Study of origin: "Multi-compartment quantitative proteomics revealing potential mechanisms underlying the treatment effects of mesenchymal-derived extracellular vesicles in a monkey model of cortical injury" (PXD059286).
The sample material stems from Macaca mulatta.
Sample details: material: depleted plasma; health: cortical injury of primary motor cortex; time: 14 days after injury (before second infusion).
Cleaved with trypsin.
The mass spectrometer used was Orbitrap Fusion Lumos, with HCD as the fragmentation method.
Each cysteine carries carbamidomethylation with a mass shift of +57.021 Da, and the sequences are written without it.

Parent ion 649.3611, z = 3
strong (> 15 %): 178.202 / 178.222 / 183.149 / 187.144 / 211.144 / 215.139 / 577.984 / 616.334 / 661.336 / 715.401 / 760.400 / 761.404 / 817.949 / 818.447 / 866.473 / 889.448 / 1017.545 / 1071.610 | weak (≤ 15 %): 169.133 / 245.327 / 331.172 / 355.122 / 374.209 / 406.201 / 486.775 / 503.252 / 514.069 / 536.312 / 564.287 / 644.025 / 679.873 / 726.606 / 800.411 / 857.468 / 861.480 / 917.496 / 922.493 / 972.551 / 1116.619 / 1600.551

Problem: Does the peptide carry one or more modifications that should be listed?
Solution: No.

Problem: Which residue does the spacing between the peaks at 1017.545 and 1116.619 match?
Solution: The match is valine (V): gap 99.074, residue mass 99.068.

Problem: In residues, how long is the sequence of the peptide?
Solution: Residue count: 17.

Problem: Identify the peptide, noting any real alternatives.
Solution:
- LTPLYELVKEVPCASVK (99%)

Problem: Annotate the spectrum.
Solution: 183.149 [internal PL-CO], 187.144 [a_2+], 211.144 [internal PL], 215.139 [b_2+], 331.172 [y_6++], 374.209 [internal PLY], 406.201 [internal LYE], 503.252 [internal PLYE], 564.287 [y_5+], 577.984 [y_15+++], 616.334 [internal PLYEL], 661.336 [y_6+], 679.873 [y_12++], 715.401 [internal PLYELV], 760.400 [y_7+], 761.404 [y_13++], 817.949 [y_14++], 818.447 [y_14++ iso1], 857.468 [y_15-H2O++], 866.473 [y_15++], 889.448 [y_8+], 1017.545 [y_9+], 1116.619 [y_10+]